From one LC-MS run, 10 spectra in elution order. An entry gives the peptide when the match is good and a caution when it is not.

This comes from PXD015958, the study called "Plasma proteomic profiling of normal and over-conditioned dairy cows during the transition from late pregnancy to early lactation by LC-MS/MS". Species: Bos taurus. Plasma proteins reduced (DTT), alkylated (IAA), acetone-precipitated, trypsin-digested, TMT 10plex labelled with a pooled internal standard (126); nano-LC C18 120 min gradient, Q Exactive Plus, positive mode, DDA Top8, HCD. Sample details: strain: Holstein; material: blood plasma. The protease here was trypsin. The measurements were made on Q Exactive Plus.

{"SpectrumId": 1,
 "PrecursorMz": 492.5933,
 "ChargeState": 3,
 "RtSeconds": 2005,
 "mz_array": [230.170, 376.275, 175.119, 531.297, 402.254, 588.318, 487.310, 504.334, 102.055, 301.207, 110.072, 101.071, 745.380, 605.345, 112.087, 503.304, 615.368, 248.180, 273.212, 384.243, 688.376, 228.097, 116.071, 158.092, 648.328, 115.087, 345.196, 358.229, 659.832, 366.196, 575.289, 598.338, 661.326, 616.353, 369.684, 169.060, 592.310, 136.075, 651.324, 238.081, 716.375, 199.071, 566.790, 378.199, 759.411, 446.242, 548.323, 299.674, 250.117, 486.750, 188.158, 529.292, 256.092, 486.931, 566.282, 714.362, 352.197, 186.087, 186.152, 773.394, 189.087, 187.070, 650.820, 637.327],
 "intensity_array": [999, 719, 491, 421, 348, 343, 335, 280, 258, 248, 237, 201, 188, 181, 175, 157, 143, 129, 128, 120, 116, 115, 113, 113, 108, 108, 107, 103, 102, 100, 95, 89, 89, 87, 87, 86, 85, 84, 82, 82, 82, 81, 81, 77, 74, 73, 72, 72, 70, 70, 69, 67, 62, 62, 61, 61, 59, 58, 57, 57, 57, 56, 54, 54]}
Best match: no confident match

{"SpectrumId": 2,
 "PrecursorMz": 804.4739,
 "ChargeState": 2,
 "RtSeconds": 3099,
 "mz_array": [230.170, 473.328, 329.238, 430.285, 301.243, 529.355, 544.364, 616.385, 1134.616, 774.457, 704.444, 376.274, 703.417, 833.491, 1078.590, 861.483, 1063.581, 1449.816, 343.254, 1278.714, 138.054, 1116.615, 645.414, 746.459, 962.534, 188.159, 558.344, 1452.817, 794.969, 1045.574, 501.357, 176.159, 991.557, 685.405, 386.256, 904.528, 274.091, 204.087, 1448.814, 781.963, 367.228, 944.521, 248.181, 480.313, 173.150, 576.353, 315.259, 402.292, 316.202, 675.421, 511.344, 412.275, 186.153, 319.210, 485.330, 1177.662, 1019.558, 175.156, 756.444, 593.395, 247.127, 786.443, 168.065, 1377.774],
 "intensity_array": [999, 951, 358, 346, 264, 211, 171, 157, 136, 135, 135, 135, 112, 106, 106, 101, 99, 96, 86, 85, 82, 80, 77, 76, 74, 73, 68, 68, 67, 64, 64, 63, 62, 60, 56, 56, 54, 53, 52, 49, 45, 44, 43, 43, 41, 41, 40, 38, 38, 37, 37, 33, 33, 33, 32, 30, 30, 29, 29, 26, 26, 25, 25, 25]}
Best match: no confident match

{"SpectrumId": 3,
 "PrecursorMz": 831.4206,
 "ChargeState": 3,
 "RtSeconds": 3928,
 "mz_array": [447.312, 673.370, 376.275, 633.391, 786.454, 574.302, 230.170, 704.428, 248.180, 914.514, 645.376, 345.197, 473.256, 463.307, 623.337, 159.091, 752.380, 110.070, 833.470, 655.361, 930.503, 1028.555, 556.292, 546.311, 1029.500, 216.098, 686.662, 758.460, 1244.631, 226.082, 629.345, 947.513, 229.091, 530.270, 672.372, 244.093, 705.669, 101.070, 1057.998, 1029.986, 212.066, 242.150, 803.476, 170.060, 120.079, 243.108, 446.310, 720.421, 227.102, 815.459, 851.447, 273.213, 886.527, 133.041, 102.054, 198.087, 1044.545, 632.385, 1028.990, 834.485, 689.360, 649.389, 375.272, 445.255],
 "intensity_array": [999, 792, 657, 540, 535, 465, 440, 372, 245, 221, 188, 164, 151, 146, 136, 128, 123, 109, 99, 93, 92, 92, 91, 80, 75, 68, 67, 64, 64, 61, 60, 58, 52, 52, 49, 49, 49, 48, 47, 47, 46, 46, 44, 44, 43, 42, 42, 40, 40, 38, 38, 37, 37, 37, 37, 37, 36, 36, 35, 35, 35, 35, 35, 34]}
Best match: no confident match

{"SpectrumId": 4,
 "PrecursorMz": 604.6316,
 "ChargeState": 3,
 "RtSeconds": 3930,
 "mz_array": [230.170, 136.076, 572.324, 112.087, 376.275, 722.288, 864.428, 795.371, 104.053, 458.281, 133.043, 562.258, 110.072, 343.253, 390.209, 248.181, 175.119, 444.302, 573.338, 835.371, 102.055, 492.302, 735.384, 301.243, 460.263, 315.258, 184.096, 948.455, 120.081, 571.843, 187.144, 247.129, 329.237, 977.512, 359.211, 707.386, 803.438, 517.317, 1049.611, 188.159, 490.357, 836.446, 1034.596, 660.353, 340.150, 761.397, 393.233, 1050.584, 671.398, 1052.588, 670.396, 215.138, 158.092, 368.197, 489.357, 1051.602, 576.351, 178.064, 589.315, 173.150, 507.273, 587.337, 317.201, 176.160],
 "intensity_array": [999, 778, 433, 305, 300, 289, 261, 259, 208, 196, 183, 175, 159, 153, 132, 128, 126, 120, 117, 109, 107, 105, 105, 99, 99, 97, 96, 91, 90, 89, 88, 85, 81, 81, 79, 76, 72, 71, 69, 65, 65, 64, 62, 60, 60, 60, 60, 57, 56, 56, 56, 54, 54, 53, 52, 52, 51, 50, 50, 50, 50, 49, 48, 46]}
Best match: [TMT6plex]-K[Succinyl]NYELLC[Carbamidomethyl]GDNTR
Confidence in the match: strong
Mass error: +0.4 ppm; Explained intensity: 54%
Peak identities:
175.119 → y1 +R
390.209 → y3 +NT
562.258 → y5 +GD
722.288 → y6 +C[Carbamidomethyl]
835.371 → y7 +L
948.455 → y8 +L
458.281 → b1 +[TMT6plex]-K[Succinyl]
572.324 → b2 +N
735.384 → b3 +Y
368.197 → b3^2
864.428 → b4 +E
977.512 → b5 +L
158.092 → y1-17
707.386 → a3
102.055 → E immonium
112.087 → R-17 immonium
133.043 → C(cam) immonium
136.076 → Y immonium
230.170 → cleaved tag

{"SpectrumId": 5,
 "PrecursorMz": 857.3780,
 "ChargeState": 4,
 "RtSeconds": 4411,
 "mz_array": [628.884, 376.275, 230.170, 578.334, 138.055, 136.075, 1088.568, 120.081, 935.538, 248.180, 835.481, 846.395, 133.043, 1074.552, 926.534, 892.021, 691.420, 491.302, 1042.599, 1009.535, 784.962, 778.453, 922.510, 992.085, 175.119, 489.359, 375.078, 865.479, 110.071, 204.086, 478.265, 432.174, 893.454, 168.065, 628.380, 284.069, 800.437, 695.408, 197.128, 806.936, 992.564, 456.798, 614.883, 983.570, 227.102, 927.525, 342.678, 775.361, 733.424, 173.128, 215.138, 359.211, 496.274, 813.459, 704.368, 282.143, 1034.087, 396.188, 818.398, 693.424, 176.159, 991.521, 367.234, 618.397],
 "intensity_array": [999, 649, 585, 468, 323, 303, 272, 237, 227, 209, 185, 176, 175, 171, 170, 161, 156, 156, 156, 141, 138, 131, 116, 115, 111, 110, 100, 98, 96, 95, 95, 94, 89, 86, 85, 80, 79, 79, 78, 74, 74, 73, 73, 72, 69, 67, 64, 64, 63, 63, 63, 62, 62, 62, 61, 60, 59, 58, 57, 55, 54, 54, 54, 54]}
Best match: [TMT6plex]-SSPNC[Carbamidomethyl]APEC[Carbamidomethyl]NC[Carbamidomethyl]PESYPSAMYC[Carbamidomethyl]DELK[TMT6plex] selected as M+2
Confidence in the match: strong
Explained intensity: 25%
Peak identities:
376.275 → y1 +K[TMT6plex]
489.359 → y2 +L
618.397 → y3 +E
733.424 → y4 +D
893.454 → y5 +C[Carbamidomethyl]
775.361 → b5
846.395 → b6 +A
818.398 → a6
133.043 → C(cam) immonium
136.075 → Y immonium
230.170 → cleaved tag

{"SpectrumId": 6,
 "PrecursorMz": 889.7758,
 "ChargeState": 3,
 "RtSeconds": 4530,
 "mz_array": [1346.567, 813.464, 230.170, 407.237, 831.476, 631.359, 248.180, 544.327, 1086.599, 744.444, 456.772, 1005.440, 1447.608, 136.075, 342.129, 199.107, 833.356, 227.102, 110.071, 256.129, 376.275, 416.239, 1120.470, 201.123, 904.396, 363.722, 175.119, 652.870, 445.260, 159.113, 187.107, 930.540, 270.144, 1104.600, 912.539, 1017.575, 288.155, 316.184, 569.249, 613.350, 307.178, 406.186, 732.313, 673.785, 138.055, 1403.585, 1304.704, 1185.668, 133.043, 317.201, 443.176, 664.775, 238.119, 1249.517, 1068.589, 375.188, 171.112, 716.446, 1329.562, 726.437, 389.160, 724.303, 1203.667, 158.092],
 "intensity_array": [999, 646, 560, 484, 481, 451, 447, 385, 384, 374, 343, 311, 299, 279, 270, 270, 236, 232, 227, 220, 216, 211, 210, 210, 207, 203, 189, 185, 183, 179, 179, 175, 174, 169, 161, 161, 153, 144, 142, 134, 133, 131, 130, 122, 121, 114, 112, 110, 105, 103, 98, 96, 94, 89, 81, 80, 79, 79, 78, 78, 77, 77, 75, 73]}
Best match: [TMT6plex]-SQVSLSLSSLTPEDSATYYC[Carbamidomethyl]AR selected as M+3
Confidence in the match: very strong
Explained intensity: 42%
Peak identities:
175.119 → y1 +R
406.186 → y3 +C[Carbamidomethyl]A
569.249 → y4 +Y
732.313 → y5 +Y
833.356 → y6 +T
904.396 → y7 +A
317.201 → b1 +[TMT6plex]-S
445.260 → b2 +Q
544.327 → b3 +V
631.359 → b4 +S
744.444 → b5 +L
831.476 → b6 +S
158.092 → y1-17
389.160 → y3-17
613.350 → b4-18
726.437 → b5-18
813.464 → b6-18
716.446 → a5
270.144 → int(SLS-18)
288.155 → int(SLS)
342.129 → int(PED)
375.188 → int(SLSS)
443.176 → int(TPED)
133.043 → C(cam) immonium
136.075 → Y immonium
230.170 → cleaved tag

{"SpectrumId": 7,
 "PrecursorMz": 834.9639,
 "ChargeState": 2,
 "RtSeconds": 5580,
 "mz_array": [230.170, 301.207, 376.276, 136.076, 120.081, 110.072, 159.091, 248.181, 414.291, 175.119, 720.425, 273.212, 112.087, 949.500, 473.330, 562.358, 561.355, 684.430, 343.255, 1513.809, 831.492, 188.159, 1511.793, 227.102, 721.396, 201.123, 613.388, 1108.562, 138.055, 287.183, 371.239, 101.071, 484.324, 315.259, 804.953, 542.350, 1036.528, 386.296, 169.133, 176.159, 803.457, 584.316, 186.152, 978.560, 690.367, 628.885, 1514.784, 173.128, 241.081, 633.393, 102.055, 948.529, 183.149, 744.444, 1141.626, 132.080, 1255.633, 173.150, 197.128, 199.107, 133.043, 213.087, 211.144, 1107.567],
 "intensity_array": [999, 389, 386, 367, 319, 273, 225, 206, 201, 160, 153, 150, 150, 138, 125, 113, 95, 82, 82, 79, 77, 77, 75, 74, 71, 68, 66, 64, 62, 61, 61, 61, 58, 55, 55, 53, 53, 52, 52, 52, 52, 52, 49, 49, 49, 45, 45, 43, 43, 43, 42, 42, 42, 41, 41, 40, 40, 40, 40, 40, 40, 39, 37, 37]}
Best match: [TMT6plex]-ALFC[Carbamidomethyl]LDSAWK[TMT6plex]
Confidence in the match: very strong
Mass error: +1.3 ppm; Explained intensity: 52%
Peak identities:
376.276 → y1 +K[TMT6plex]
562.358 → y2 +W
633.393 → y3 +A
720.425 → y4 +S
948.529 → y6 +LD
1108.562 → y7 +C[Carbamidomethyl]
1255.633 → y8 +F
301.207 → b1 +[TMT6plex]-A
414.291 → b2 +L
561.355 → b3 +F
721.396 → b4 +C[Carbamidomethyl]
949.500 → b6 +LD
1036.528 → b7 +S
1107.567 → b8 +A
273.212 → a1
386.296 → a2
120.081 → F immonium
133.043 → C(cam) immonium
159.091 → W immonium
230.170 → cleaved tag

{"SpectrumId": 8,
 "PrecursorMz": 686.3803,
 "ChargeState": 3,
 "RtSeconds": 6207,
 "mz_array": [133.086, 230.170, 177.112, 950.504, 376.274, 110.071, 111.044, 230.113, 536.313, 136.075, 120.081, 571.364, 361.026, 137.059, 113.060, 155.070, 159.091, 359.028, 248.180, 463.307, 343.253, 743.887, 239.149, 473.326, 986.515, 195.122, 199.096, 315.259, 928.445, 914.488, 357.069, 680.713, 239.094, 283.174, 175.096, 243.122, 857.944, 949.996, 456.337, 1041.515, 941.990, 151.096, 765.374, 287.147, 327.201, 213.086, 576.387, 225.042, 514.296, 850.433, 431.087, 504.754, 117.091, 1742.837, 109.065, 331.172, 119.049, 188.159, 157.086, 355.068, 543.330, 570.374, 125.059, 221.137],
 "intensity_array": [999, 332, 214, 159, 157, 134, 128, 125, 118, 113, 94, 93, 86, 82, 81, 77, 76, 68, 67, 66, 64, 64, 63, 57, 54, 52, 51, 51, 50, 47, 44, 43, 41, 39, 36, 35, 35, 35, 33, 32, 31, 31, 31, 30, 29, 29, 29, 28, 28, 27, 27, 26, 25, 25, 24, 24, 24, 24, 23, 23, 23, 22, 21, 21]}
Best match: none found

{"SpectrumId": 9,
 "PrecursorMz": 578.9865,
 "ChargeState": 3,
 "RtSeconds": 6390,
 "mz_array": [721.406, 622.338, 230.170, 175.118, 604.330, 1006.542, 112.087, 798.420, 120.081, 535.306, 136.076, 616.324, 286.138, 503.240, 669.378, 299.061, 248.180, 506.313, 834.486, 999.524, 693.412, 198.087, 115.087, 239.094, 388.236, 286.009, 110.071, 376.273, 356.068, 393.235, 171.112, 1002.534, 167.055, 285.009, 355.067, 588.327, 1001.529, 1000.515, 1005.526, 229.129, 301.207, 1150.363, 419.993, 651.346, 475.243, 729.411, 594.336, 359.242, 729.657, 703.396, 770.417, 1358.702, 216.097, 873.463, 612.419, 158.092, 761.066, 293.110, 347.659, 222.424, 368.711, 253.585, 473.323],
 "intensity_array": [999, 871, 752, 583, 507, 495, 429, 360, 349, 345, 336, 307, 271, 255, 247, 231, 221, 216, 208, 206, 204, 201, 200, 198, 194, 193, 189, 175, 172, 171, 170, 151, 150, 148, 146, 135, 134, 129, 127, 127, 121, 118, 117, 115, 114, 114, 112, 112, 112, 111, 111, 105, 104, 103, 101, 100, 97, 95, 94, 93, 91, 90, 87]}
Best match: [TMT6plex]-ASFSVLGDILGS[Dehydrated]AMR
Confidence in the match: strong
Mass error: +2.3 ppm; Explained intensity: 53%
Peak identities:
175.118 → y1 +R
503.240 → y5
616.324 → y6 +L
729.411 → y7 +I
301.207 → b1 +[TMT6plex]-A
388.236 → b2 +S
535.306 → b3 +F
622.338 → b4 +S
721.406 → b5 +V
834.486 → b6 +L
1006.542 → b8 +GD
158.092 → y1-17
604.330 → b4-18
703.396 → b5-18
693.412 → a5
198.087 → int(GS[Dehydrated]A)
286.138 → int(LGD)
112.087 → R-17 immonium
120.081 → F immonium
230.170 → cleaved tag

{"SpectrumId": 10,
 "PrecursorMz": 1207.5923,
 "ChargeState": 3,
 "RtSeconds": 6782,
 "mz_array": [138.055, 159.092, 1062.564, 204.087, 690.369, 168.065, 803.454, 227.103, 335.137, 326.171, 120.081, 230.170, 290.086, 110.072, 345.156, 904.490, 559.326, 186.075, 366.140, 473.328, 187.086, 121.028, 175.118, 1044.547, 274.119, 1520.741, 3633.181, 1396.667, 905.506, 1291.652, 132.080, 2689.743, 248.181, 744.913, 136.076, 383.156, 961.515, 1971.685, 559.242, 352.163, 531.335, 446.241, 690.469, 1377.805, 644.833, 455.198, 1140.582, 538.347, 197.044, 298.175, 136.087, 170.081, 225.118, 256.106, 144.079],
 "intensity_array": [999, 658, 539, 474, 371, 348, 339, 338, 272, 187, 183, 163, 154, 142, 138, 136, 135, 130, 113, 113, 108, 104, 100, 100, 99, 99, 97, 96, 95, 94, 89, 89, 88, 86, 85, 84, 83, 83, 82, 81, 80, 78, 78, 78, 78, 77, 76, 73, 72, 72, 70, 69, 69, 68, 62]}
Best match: [TMT6plex]-DTLMITGTPEVTC[Carbamidomethyl]VVVNVGHDNPEVQFSWF
Confidence in the match: strong
Mass error: +0.6 ppm; Explained intensity: 38%
Peak identities:
352.163 → y2 +WF
446.241 → b2 +[TMT6plex]-DT
559.326 → b3 +L
690.369 → b4 +M
803.454 → b5 +I
904.490 → b6 +T
961.515 → b7 +G
1062.564 → b8 +T
1291.652 → b22^2
1044.547 → b8-18
531.335 → a3
326.171 → int(PEV)
110.072 → H immonium
120.081 → F immonium
159.092 → W immonium
230.170 → cleaved tag